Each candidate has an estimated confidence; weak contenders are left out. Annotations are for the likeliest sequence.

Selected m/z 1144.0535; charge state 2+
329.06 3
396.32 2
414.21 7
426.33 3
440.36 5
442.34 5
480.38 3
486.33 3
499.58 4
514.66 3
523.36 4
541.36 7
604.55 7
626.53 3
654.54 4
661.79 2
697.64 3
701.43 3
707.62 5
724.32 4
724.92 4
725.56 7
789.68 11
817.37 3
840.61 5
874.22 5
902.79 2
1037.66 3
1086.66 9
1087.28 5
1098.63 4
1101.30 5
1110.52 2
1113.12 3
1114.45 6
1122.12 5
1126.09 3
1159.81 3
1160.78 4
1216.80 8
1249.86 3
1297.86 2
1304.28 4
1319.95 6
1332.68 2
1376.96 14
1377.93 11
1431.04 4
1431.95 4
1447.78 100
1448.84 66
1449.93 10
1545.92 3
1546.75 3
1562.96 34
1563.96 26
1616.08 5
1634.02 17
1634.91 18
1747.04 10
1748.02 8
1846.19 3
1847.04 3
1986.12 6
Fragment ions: 604.55: y4, 789.68: y6 +GQ, 902.79: y7 +I, 1159.81: y9 +PC(+57.02), 1216.80: y10 +G, 1376.96: y11 +C(+57.02), 1447.78: y12 +A, 1562.96: y13 +N(+0.98), 1634.02: y14 +A, 1747.04: y15 +L, 874.22: y15²⁺, 1846.19: y16 +V, 1086.66: y20²⁺, 442.34: b5, 541.36: b6 +V, 654.54: b7 +L, 725.56: b8 +A, 840.61: b9 +N(+0.98), 1545.92: y13-NH3, 523.36: b6-H2O, 707.62: b8-H2O, 626.53: a7, 697.64: a8, 1377.93: y11 M+1, 1448.84: y12 M+1, 1546.75: y13-NH3 M+1, 1563.96: y13 M+1, 1634.91: y14 M+1, 1748.02: y15 M+1, 1847.04: y16 M+1
Peptide call: DVGGIVLAN(+0.98)AC(+57.02)GPC(+57.02)IGQWDRK
Confidence: 99%
Formula: C97H155N29O31S2
Mass error: +1.7 ppm
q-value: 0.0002
Species: Mus musculus
Precursor neutral mass: 2286.092 Da

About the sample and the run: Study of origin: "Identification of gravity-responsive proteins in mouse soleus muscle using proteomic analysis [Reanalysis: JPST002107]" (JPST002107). The material is from Mus musculus. The sample: strain: C57BL/6J; material: soleus muscle; treatment: spaceflight. The proteins underwent trypsin digestion. Acquisition instrument: LTQ Orbitrap Elite. The fragment scans are low resolution (about ±0.5 m/z).